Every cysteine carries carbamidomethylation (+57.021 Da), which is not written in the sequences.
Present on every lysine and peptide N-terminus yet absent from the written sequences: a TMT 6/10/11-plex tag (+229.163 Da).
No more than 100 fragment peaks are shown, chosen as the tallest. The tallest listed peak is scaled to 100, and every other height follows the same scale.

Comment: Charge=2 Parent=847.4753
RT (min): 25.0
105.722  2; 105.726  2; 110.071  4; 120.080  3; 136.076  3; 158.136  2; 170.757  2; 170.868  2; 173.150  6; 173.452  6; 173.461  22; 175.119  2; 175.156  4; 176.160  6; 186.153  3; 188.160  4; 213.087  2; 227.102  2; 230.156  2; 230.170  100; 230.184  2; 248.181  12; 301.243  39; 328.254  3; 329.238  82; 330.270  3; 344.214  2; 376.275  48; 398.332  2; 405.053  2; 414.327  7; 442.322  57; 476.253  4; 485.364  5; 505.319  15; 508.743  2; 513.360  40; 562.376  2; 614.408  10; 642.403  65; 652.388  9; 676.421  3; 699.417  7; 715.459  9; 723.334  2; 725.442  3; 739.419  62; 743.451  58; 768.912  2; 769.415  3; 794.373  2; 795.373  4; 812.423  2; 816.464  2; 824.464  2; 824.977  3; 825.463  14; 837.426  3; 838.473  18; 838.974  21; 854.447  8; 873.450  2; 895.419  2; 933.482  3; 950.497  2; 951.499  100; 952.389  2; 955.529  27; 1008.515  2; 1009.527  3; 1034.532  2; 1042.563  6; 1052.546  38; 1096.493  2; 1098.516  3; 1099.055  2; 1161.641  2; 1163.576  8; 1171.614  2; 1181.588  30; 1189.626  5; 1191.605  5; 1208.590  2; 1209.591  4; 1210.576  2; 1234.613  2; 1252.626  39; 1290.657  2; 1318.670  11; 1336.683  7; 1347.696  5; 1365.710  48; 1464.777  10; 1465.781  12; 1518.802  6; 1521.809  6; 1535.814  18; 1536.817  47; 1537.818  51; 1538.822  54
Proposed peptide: VLAETPDSFEK
Probability correct: 0.99
Alternative assignments: none
Elemental formula: C71[13C]8H126N14[15N]2O24 | Calculated monoisotopic mass: 1692.9340 Da | Cleavages seen: 10 of 10 | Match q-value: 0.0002 | Taxon: Homo sapiens | Measured neutral mass: 1692.936 Da
Labelled peaks:
m/z 120.080: imm. F
m/z 213.087: internal PD
m/z 230.170: intact tag
m/z 301.243: a1
m/z 329.238: b1
m/z 376.275: y1
m/z 414.327: a2
m/z 442.322: b2
m/z 476.253: y6^2
m/z 485.364: a3
m/z 505.319: y2
m/z 513.360: b3
m/z 614.408: a4
m/z 642.403: b4
m/z 652.388: y3
m/z 715.459: a5
m/z 725.442: b5-H2O
m/z 739.419: y4
m/z 743.451: b5
m/z 837.426: y5-NH3
m/z 838.473: p-H2O^2
m/z 838.974: p-H2O^2 iso1
m/z 854.447: y5
m/z 933.482: y6-H2O
m/z 951.499: y6
m/z 955.529: b7
m/z 1034.532: y7-H2O
m/z 1042.563: b8
m/z 1052.546: y7
m/z 1161.641: a9
m/z 1163.576: y8-H2O
m/z 1171.614: b9-H2O
m/z 1181.588: y8
m/z 1189.626: b9
m/z 1234.613: y9-H2O
m/z 1252.626: y9
m/z 1318.670: b10
m/z 1347.696: y10-H2O
m/z 1365.710: y10

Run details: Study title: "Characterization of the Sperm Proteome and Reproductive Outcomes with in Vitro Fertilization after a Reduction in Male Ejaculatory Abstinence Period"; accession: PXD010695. Organism: Homo sapiens. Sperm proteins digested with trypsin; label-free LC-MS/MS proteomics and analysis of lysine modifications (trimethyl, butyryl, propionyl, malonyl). Conditions of this sample: material: sperm from semen; clinical group: normal. Proteolysis: trypsin. Spectra were acquired by HCD fragmentation; the instrument was Orbitrap Fusion.